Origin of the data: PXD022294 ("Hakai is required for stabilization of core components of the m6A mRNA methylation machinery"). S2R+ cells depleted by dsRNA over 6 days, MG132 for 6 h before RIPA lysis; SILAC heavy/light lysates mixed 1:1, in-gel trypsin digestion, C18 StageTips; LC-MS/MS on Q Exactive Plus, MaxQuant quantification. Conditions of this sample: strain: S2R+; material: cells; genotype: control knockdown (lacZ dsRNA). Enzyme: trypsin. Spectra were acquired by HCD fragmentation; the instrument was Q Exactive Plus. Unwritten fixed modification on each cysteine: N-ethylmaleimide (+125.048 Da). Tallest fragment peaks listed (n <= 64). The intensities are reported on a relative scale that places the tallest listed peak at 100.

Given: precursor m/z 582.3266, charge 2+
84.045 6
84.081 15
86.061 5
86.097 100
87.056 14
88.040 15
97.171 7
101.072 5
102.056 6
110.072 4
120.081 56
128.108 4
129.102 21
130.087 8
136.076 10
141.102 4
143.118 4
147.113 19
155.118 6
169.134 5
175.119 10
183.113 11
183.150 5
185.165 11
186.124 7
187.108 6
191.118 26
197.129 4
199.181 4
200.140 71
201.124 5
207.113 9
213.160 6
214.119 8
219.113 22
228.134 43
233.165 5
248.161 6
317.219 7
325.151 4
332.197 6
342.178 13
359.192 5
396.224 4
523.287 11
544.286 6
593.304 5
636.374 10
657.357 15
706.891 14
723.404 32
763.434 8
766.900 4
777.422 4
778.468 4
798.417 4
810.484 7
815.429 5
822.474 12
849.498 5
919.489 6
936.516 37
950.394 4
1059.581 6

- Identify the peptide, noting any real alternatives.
  NLNVSLFQTK
Confidence: 0.99

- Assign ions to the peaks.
  immonium Q-NH3 = 84.045, immonium K-NH3 = 84.081, immonium L/I = 86.097, a1 = 87.056, immonium Q = 101.072, immonium F = 120.081, y1-H2O = 129.102, y1-NH3 = 130.087, y1 = 147.113, int SL-H2O = 183.113, int NV-CO = 186.124, int VS = 187.108, a2 = 200.140, int SL = 201.124, int NV = 214.119, b2 = 228.134, y2 = 248.161, b3-NH3 = 325.151, b3 = 342.178, y3-NH3 = 359.192, y4 = 523.287, y5 = 636.374, y6 = 723.404, y7 = 822.474, y8-NH3 = 919.489, y8 = 936.516

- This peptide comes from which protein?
  RE58741p (CG3532, Q32KE8), residues 359 to 368; number of other genes with the same peptide: 1.

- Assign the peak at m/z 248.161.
  The annotation at m/z 248.161 is y2, which stands for the last 2 residues (TK), charge 1+.

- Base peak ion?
  The peak at m/z 86.097 comes from immonium L/I, that is, the immonium ion of leucine or isoleucine.